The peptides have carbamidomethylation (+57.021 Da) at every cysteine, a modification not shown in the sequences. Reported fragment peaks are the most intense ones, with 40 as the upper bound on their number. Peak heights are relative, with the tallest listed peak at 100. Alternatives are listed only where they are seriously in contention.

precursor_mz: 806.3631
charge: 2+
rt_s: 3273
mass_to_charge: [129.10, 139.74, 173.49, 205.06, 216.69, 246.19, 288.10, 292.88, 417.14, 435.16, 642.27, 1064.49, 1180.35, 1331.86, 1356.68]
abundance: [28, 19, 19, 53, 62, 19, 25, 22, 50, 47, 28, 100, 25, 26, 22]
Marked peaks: {"y1-H2O+": 129.10, "b2+": 205.06, "b3-H2O+": 288.10, "b4-H2O+": 417.14, "b4+": 435.16, "y10+": 1064.49}
Best candidate: M(ox)GTEIPGDSLGDEFK (60%)

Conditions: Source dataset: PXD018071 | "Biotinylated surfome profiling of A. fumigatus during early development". Sample origin: Aspergillus fumigatus CEA10. Conditions of this sample: strain: CEA10; extract: SDS buffer extract. The enzyme used for digestion was trypsin. The instrument in this experiment was Q Exactive HF.